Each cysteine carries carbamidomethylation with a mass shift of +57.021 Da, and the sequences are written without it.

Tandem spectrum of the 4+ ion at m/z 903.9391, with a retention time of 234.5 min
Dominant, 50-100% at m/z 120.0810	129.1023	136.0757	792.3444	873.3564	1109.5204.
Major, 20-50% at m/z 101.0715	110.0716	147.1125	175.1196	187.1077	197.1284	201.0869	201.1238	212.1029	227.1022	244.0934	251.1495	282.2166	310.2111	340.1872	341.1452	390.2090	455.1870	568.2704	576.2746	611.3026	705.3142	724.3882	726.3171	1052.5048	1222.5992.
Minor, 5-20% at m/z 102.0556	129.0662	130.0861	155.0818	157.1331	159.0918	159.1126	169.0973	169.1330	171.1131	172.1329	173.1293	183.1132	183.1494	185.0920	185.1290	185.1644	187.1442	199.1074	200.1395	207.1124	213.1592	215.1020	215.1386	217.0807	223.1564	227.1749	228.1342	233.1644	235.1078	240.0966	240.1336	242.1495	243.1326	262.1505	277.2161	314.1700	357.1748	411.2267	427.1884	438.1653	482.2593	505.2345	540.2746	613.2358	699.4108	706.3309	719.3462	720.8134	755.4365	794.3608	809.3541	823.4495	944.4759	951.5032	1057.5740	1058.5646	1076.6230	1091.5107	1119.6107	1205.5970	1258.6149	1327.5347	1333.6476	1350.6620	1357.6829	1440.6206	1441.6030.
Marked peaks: y1 175.1196 | y2 262.1505 | y3 390.2090 | y4 505.2345 | y5 576.2746 | y6 705.3142 | y7 792.3444 | y9 1052.5048 | y10 1109.5204 | y11 1222.5992 | y12 1350.6620 | b2 251.1495 | b5 613.2358 | b6 726.3171 | b7 873.3564 | b11 1327.5347 | b12 1440.6206 | b12++ 720.8134 | y10-H2O 1091.5107 | b7-CH4SO 809.3541 | a2 223.1564 | internal ELA 314.1700 | internal IPE 340.1872 | internal PNE 341.1452 | internal ENI 357.1748 | internal PNEN 455.1870 | internal PELAA 482.2593 | internal PNENI 568.2704 | internal PELAAE 611.3026 | Imm-Q 101.0715 | Imm-E 102.0556 | Imm-H 110.0716 | Imm-F 120.0810
Top hit: HLSCDLM[+15.9949]PNENIPELAAELVQLGFISEADQSR
Probability correct: 99%
Intensity explained: 46%
Bond coverage: 17 of 31
Protein: Nuclear receptor-binding protein (NRBP1, Q9UHY1)
Order not fixed by the main ion series: H1-L2, S3-D5, P8-N11, P13-V20, F24-I25

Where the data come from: Species sampled: Homo sapiens. Experimental condition: material: peripheral blood mononuclear cells; treatment: untreated control; extract: cytoplasmic proteins; method: LC-MS/MS, Q Exactive. Protease used: trypsin. Spectra were acquired by HCD fragmentation.